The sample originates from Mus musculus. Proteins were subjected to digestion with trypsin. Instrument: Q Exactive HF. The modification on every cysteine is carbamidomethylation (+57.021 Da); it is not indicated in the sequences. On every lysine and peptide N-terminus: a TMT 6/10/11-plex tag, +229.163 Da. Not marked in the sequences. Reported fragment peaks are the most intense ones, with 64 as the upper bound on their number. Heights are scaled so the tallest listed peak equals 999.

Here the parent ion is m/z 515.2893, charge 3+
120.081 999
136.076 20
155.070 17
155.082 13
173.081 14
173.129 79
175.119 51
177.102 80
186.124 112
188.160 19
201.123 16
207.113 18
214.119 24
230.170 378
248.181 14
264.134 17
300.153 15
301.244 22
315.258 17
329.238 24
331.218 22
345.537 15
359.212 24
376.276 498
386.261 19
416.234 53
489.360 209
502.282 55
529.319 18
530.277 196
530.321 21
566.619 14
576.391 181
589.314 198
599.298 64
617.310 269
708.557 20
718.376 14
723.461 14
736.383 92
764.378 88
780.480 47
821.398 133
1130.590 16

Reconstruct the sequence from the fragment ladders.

Precursor: m/z 515.2893; charge: 3+; neutral mass: 1542.846 Da.

For the y series, read from the C-terminus and start from water plus a proton (19.018):
y1 376.276: +357.258 = K(+229.16)
y2 489.360: +113.084 = L/I
y3 576.391: +87.031 = S
y4 723.461: +147.070 = F
y5 780.480: +57.019 = G
From the last y ion up to MH+: 763.37 = an unread stretch

The b series goes from the N-terminus, and its starting value is a proton (1.007):
b1 359.212: +358.205 = E with the terminal +229.16
b2 416.234: +57.022 = G
b3 530.277: +114.043 = N
b4 617.310: +87.033 = S
b5 764.378: +147.068 = F
b6 821.398: +57.020 = G

The matching sequence is EGNSFGFSLK, which has a calculated mass of 1542.845 Da. The mass differences alone cannot distinguish L from I.

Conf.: high
Peaks accounted for:
imm. F 120.081
y1 376.276
whole tag 230.170
b4 617.310
y2 489.360
a4 589.314
b3 530.277
y3 576.391
b6 821.398
a5 736.383
b5 764.378
internal SL-CO 173.129
b4-H2O 599.298
a3 502.282
b2 416.234
y5 780.480
b1 359.212
a1 331.218
internal SL 201.123
y4 723.461